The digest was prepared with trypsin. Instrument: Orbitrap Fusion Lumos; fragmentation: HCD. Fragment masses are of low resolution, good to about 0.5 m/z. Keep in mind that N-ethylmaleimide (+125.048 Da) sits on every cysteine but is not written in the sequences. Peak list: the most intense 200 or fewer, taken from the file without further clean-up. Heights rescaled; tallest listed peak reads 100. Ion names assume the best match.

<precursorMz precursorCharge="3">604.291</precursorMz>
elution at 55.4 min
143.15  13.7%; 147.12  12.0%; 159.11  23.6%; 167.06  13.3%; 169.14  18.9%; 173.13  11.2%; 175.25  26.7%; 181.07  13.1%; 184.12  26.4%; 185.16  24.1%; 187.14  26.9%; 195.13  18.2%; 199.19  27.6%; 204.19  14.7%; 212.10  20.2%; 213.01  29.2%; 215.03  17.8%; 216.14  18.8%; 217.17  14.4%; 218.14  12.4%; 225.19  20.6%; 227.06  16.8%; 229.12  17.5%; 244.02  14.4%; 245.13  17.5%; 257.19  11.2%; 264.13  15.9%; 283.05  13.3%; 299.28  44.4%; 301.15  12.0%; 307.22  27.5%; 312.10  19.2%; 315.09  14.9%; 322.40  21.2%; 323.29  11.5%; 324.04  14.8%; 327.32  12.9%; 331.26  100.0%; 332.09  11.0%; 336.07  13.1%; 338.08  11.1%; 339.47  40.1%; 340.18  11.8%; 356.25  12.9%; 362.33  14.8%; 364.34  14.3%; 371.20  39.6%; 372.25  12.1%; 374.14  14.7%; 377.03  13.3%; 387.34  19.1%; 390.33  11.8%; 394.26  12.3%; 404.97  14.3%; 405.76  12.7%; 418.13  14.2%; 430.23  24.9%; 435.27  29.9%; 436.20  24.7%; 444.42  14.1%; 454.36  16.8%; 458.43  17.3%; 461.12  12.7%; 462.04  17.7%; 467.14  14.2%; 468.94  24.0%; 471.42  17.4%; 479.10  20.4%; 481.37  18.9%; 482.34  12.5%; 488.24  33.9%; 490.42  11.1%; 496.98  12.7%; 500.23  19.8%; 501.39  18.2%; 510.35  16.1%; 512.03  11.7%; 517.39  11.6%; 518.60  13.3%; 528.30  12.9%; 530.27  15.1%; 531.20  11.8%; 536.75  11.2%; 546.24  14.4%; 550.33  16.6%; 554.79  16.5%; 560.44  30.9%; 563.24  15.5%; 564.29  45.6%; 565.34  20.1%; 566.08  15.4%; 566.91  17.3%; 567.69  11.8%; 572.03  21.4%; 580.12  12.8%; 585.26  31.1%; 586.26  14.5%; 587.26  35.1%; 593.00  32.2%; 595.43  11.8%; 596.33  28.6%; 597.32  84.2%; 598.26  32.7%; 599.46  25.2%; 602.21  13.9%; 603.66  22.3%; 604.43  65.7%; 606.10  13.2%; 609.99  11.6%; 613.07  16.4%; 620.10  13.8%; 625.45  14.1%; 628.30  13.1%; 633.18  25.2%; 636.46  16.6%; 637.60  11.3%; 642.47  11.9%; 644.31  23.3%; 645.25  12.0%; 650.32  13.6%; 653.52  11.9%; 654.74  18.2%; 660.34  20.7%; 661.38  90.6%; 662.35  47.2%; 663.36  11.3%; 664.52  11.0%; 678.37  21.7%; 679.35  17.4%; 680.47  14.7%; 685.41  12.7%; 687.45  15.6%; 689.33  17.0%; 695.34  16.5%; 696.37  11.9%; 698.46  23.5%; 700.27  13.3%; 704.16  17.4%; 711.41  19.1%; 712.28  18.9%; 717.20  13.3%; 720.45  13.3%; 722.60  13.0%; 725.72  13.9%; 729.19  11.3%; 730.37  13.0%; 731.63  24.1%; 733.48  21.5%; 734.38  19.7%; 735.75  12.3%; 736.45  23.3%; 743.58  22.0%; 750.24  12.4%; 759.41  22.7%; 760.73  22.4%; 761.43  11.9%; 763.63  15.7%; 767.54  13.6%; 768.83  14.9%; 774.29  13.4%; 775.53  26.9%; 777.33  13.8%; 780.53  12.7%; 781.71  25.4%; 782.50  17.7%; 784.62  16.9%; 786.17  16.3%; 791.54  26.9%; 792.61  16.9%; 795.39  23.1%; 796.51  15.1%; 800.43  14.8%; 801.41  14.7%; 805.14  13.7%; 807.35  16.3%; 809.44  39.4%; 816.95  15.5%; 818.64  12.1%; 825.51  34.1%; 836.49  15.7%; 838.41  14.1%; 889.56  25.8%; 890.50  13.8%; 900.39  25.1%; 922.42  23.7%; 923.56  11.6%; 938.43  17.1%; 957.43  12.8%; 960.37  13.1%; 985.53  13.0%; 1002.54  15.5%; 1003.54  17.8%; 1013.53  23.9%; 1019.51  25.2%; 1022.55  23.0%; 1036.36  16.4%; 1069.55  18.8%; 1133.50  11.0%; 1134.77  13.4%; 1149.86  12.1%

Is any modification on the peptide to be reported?
Yes. The peptide carries the following: oxidation on M14.

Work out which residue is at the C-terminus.
Arginine [R].

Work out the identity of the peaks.
175.25: y1 +R
435.27: y3 +LM[Oxidation]
564.29: y4 +E
661.38: y5 +P
331.26: y5²⁺
889.56: y7 +NN
1002.54: y8 +L
800.43: y13²⁺
212.10: b2 +NP
454.36: b4 +EI
678.37: b6 +SH
809.44: b7 +M
922.42: b8 +L
184.12: a2
565.34: y4 13C
662.35: y5 13C
890.50: y7 13C
923.56: b8 13C

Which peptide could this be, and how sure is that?
NPEISHMLNNPELM[Oxidation]R
ID confidence: 0.98
Other candidates: none close

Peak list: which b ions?
b2, b4, b6, b7 and b8.